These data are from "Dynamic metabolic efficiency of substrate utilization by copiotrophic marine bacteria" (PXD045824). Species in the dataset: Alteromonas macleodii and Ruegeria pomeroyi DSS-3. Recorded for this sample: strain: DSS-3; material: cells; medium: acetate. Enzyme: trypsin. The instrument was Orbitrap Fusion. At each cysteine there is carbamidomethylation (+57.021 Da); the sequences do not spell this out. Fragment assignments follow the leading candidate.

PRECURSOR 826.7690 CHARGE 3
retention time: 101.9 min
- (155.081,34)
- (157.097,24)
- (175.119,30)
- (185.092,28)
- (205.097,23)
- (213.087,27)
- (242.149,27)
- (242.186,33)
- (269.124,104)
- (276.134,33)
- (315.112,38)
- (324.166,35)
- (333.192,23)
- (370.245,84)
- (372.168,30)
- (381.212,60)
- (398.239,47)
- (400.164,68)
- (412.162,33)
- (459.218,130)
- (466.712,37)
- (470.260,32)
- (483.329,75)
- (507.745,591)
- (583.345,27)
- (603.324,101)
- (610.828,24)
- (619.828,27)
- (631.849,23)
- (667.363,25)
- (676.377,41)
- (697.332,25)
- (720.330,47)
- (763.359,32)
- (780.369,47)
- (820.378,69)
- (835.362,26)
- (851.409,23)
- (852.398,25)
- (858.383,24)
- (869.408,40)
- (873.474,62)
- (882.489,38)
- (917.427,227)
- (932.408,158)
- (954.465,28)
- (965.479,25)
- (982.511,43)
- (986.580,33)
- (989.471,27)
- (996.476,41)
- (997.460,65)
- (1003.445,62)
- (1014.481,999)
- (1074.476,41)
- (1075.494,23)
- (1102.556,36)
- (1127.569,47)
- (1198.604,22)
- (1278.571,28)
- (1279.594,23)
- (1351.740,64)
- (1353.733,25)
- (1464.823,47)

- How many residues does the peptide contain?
  A total of 23 residues.

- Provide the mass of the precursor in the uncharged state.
  2477.285 Da. Working: subtract the proton mass 1.00728 from the m/z, then multiply by 3.

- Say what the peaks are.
  1014.481 -> y9+ | 507.745 -> y9++ | 917.427 -> y8+ | 459.218 -> y8++ | 269.124 -> PGN internal | 603.324 -> y5+ | 370.245 -> b3+ | 483.329 -> b4+ | 820.378 -> y7+ | 400.164 -> PGNM internal | 997.460 -> y9-NH3+ | 1351.740 -> b13+ | 1127.569 -> y10+ | 1464.823 -> b14+ | 996.476 -> y9-H2O+ | 676.377 -> b13++ | 882.489 -> b8+ | 315.112 -> PGC internal | 155.081 -> PG internal | 412.162 -> PPGC internal | 242.186 -> b2+ | 470.260 -> PSLTA internal | 763.359 -> y6+ | 175.119 -> y1+ | 185.092 -> PS internal | 242.149 -> QI internal | 583.345 -> PSLTAI internal | 667.363 -> b13-H2O++ | 157.097 -> PS-CO internal | 631.849 -> b12-H2O++ | 1198.604 -> y11+

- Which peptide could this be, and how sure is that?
  - LKQIPGNMPSLTAIPPGCPFSPR	confident, 99%

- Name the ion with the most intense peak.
  Assignment for m/z 1014.481: y9+, i.e. the last 9 residues (PPGCPFSPR), charge 1+.